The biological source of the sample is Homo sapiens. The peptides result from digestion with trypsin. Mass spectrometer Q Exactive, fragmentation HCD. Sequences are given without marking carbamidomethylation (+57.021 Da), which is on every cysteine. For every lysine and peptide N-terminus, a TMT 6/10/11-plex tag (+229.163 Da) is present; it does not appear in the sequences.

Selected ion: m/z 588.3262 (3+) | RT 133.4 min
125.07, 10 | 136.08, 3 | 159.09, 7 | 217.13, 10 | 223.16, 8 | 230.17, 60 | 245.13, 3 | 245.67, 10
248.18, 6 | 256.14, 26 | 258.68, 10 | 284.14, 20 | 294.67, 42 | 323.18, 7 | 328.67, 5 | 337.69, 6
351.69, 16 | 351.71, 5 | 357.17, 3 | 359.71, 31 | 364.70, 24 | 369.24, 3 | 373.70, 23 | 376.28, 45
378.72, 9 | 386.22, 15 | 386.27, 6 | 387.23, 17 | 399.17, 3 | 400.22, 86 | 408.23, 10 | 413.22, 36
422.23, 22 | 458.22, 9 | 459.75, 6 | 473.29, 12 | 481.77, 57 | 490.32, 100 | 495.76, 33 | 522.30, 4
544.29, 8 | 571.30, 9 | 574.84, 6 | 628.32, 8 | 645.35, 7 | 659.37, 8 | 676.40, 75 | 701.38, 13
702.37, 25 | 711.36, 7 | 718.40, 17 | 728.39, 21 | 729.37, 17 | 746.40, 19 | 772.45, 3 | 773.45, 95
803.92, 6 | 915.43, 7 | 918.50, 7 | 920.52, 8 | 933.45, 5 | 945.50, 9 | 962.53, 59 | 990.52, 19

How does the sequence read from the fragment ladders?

The uncharged mass of the precursor at m/z 588.3262 (3+) is 1761.957 Da.

y series | from C-terminus | start H2O + H+ (19.018):
y1 376.28: +357.26 = K(+229.16)
y2 490.32: +114.04 = N
y3 676.40: +186.08 = W
y4 773.45: +97.05 = P
y5 920.52: +147.07 = F
Subtract the last y ion from the whole peptide (MH+): 842.44 = a gap, left open

b series | from N-terminus | start H+ (1.007):
b1 386.27: +385.26 = R with the terminal +229.16
b 645.35: +259.08 = a gap that may be C(+57.02) + V, or M + Q (this step gives no order)
b 746.40: +101.05 = T
b 990.52: +244.12 = a gap that may be F + P, or L/I + M (this step gives no order)

b 746.40 plus y 920.52 differs from the neutral mass plus two protons by 97.05 = P

Combined: R(259.08 Da)TPFPWNK. These steps give only the mass of each gap.

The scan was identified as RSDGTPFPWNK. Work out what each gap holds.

Gap 259.08 -> SDG (259.080)
Its calculated mass is 1761.957 Da, and the precursor gives 1761.957.

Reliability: 0.99
Explained peaks: W immonium = 159.09; int. PF-CO = 217.13; intact tag = 230.17; int. PF = 245.13; int. PW-CO = 256.14; int. PW = 284.14; b3++ = 294.67; b4++ = 323.18; b5-H2O++ = 364.70; b5++ = 373.70; y1 = 376.28; y4-NH3++ = 378.72; b1 = 386.27; y4++ = 387.23; b6-H2O++ = 413.22; b6++ = 422.23; y2-NH3 = 473.29; y2 = 490.32; b7++ = 495.76; b8++ = 544.29; b3-NH3 = 571.30; b4-NH3 = 628.32; b4 = 645.35; y3-NH3 = 659.37; y3 = 676.40; a5 = 718.40; b5-H2O = 728.39; b5-NH3 = 729.37; b5 = 746.40; y4 = 773.45; y5 = 920.52; a7 = 962.53; b7 = 990.52